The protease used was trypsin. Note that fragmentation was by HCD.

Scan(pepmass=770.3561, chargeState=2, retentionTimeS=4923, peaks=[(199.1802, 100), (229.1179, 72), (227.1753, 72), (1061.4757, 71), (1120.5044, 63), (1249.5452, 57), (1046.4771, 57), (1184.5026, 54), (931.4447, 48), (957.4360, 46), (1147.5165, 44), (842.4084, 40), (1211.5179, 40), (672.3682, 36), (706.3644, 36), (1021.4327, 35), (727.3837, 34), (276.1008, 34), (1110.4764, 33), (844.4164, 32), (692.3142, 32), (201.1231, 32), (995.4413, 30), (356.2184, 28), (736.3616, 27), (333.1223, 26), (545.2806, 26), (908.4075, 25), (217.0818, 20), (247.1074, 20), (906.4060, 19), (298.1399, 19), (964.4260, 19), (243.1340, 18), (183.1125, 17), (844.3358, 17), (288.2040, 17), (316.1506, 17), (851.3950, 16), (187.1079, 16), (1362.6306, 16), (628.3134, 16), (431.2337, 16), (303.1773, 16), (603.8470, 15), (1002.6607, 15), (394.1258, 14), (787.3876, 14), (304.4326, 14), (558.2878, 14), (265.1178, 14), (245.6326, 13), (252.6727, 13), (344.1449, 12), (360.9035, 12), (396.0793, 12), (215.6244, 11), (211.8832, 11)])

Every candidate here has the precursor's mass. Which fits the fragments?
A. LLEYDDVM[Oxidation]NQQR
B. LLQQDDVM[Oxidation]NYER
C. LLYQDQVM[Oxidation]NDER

The answer is LLEYDDVM[Oxidation]NQQR, option A. Tally of matched b and y ions: 10 for A, 1 for B and 1 for C.

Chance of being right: 0.99
Assigned peaks:
- a(2), 199.1802
- b(2), 227.1753
- y(2), 303.1773
- b(3), 356.2184
- int(YDD), 394.1258
- y(3), 431.2337
- y(4), 545.2806
- y(5)-CH4SO, 628.3134
- y(5), 692.3142
- y(6)-CH4SO, 727.3837
- y(7)-CH4SO, 842.4084
- y(7), 906.4060
- b(8)-CH4SO, 931.4447
- y(8)-CH4SO, 957.4360
- b(8), 995.4413
- y(8), 1021.4327
- y(9)-CH4SO, 1120.5044
- y(9), 1184.5026
- y(10)-CH4SO, 1249.5452
- y(11)-CH4SO, 1362.6306
Likely also present: LDVTDSGDATM[Oxidation]ELR/2 at m/z 769.85, with b(2) 229.1179, y(2) 288.2040, y(6) 736.3616, y(7) 851.3950, y(8) 908.4075, y(10) 1110.4764, y(11) 1211.5179